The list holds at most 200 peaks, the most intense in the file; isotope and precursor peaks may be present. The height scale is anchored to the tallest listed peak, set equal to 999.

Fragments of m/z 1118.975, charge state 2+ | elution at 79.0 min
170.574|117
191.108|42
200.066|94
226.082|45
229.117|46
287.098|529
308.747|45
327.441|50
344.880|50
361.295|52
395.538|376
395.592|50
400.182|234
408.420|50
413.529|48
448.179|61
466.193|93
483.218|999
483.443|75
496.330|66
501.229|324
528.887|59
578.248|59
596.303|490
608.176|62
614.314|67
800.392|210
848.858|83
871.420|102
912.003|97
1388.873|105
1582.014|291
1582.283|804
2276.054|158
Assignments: 483.218: b4-H2O, 287.098: b2, 596.303: b5-H2O, 501.229: b4, 400.182: b3, 800.392: b6, 614.314: b5, 229.117: int VE
Proposed sequence: [+57.0215]-DNLTLWASDQTAEGDVENDS
Reliability: possible
Precursor neutral mass: 2235.935 Da

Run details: organism=Schistosoma mansoni. Sample details: material: esophageal fragment of adult worm; time: adult, 45 days after mouse infection. Enzyme: trypsin. Mass spectrometer used: Q Exactive HF.